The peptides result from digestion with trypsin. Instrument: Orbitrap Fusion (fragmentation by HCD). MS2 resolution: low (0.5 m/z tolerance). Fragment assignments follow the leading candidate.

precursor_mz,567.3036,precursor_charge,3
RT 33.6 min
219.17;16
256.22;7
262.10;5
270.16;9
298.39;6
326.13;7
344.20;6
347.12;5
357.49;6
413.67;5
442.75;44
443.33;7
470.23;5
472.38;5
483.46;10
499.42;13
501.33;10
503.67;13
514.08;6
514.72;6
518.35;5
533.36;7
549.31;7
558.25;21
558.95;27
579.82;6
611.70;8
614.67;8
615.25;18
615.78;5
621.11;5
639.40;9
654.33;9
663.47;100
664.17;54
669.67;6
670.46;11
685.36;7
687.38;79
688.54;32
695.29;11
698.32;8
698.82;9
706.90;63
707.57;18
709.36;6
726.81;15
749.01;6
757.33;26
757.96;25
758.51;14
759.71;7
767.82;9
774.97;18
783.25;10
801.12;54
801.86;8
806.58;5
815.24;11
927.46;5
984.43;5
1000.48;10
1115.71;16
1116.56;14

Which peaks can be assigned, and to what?
663.47 -> y13^2 | 687.38 -> y7 | 706.90 -> y14^2 or b15^2 | 801.12 -> y16^2 | 442.75 -> y13^3 | 688.54 -> y7 iso1 | 757.33 -> b8 or y15^2 | 558.25 -> y11^2 | 615.25 -> y12^2 | 1000.48 -> y10 | 270.16 -> b3-H2O or y2-H2O | 654.33 -> y13-H2O^2 | 533.36 -> y5 | 443.33 -> b9^2 | 549.31 -> y11-H2O^2 | 344.20 -> y7^2 | 347.12 -> a4

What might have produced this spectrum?
VSTSPIDGQKPGTSGLR
Conf.: very strong, 99%